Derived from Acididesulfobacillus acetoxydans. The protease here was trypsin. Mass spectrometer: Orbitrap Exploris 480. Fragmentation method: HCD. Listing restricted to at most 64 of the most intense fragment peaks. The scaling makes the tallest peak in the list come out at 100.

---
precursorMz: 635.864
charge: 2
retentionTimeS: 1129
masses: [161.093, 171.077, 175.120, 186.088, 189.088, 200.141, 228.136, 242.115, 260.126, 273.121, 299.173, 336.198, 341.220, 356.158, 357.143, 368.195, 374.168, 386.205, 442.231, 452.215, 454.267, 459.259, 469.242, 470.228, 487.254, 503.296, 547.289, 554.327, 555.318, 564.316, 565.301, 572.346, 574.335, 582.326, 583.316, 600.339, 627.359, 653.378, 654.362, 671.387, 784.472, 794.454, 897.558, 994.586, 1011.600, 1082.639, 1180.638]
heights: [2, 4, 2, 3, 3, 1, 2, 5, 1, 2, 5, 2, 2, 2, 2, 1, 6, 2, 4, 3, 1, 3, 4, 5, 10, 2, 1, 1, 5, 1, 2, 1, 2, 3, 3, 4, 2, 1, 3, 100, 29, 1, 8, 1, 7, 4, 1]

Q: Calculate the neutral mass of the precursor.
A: With 1.00728 as the proton mass, (m/z − 1.00728) × 2 = 1269.713 Da.

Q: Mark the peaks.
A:
- 175.12: y1
- 503.30: y4
- 574.34: y5
- 671.39: y6
- 336.20: y6(2+)
- 784.47: y7
- 897.56: y8
- 1011.60: y9
- 1082.64: y10
- 189.09: b2
- 260.13: b3
- 374.17: b4
- 487.25: b5
- 600.34: b6
- 653.38: y6-H2O
- 654.36: y6-NH3
- 171.08: b2-H2O
- 242.12: b3-H2O
- 356.16: b4-H2O
- 357.14: b4-NH3
- 469.24: b5-H2O
- 470.23: b5-NH3
- 582.33: b6-H2O
- 583.32: b6-NH3
- 161.09: a2
- 459.26: a5
- 572.35: a6
- 186.09: int AN
- 200.14: int NL-CO
- 228.14: int NL
- 273.12: int SAN
- 299.17: int ANL
- 341.22: int NLL
- 386.21: int SANL

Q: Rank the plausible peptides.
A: TSANLLPATVQR (99%)